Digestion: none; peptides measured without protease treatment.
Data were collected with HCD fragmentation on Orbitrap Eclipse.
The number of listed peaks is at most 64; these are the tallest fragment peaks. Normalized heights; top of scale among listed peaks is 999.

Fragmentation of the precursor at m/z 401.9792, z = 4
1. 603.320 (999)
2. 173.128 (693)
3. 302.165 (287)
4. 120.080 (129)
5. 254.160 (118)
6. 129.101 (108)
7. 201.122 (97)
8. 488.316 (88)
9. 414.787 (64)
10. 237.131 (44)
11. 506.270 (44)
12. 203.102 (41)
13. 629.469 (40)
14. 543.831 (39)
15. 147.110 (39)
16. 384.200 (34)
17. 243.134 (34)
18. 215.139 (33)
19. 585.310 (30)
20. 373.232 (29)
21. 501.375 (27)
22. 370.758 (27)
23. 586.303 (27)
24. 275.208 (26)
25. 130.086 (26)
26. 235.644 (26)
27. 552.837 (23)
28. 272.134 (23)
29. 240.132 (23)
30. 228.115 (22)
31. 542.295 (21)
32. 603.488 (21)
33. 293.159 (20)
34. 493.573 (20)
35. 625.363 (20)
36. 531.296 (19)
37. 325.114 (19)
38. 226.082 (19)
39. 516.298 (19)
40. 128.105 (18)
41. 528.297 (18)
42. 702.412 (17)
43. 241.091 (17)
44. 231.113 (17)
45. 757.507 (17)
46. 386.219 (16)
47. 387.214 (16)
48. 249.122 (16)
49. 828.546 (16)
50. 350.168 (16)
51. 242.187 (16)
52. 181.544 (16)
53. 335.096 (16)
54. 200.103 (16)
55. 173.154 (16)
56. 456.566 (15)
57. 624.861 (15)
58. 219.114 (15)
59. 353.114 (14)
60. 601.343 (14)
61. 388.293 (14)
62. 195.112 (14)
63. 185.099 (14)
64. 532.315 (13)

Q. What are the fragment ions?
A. 147.110 [y1 +K] | 275.208 [y2 +K] | 388.293 [y3 +L] | 501.375 [y4 +L] | 629.469 [y5 +K] | 414.787 [y7^2 +AQ] | 488.316 [y8^2 +F] | 552.837 [y9^2 +E] | 624.861 [y11^2 +GS] | 243.134 [b2 +IE] | 129.101 [y1-18] | 130.086 [y1-17] | 370.758 [y6-17^2] | 543.831 [y9-18^2] | 215.139 [a2] | 120.080 [imm F] | 625.363 [y11^2 M+1]

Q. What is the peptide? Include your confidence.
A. IENGSEFAQKLLKK
Estimated confidence: 0.99
Not ruled out: nothing close